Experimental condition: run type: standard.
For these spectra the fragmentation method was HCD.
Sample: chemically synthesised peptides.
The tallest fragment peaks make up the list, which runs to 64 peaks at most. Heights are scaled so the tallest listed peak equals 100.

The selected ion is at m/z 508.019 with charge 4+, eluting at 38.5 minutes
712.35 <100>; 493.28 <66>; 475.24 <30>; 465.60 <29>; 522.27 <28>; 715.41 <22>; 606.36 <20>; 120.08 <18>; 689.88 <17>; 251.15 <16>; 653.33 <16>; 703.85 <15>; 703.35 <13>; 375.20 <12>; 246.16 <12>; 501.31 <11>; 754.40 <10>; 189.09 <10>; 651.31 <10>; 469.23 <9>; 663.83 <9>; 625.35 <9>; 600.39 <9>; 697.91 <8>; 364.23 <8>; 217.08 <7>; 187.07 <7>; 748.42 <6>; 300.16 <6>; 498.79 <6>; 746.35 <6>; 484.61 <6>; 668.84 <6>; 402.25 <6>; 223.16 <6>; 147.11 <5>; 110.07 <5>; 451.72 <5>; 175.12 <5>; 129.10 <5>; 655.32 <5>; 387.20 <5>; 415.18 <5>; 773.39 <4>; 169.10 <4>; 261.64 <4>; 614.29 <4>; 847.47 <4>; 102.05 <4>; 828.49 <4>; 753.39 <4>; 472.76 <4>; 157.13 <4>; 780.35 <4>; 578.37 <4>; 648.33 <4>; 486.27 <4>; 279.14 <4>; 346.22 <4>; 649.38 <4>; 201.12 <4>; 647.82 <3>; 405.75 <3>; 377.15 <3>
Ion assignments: 712.35 is y11++ | 493.28 is b4 | 475.24 is y11+++ | 522.27 is y4 | 606.36 is b5 | 120.08 is immonium F | 689.88 is b11++ | 251.15 is b2 | 703.85 is y11-H2O++ M+1 | 703.35 is y11-H2O++ | 375.20 is y3 | 246.16 is y2 | 754.40 is b12++ | 651.31 is y5 | 663.83 is y10++ | 625.35 is b10++ | 364.23 is b3 | 223.16 is a2 | 110.07 is immonium H | 175.12 is y1 | 773.39 is internal PVRYQE | 261.64 is y4++ | 614.29 is y9++ | 102.05 is immonium E | 780.35 is y6 | 578.37 is a5 | 346.22 is b3-H2O
Match: HLIEIPVRYQEEFEAR [confident, 99%]
Explained intensity: 63% | Bonds covered: 12 of 15 | Neutral mass: 2028.047 Da | Residues the ladder does not order: H1-L2, R8-Q10